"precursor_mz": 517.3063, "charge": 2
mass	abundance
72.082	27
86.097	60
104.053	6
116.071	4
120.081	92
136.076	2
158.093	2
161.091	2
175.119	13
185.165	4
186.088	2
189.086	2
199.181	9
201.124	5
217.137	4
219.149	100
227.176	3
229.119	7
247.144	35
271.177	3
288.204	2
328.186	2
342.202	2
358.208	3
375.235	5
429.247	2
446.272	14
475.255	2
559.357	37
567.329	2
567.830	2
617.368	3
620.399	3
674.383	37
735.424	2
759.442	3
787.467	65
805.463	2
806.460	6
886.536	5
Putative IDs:
1. FVIDLASLR (0.99)
Mods: none; Precursor mass error: +1.2 ppm; Explained intensity: 90%; Bonds covered: 8 of 8; From protein: Oxidoreductase, zinc-binding dehydrogenase family (MXAN_7323, Q1CVY7); Residues: 340-348; Species: Myxococcus xanthus; Neutral mass: 1032.598 Da
Ion assignments:
219.149: a2
120.081: Imm-F
787.467: y7
86.097: Imm-L/I
674.383: y6
559.357: y5
247.144: b2
72.082: Imm-V
446.272: y4
175.119: y1
229.119: internal ID
375.235: y3
886.536: y8
201.124: internal SL
358.208: y3-NH3
271.177: y2-NH3
158.093: y1-NH3
342.202: internal IDL
288.204: y2
429.247: y4-NH3
475.255: b4
328.186: internal VID

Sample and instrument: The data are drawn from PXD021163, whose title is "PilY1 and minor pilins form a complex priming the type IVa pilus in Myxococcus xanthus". organism=Myxococcus xanthus DK 1622. Sample details: strain: DK1622 derivative. Protein digestion was performed with trypsin. MS/MS acquired on Q Exactive.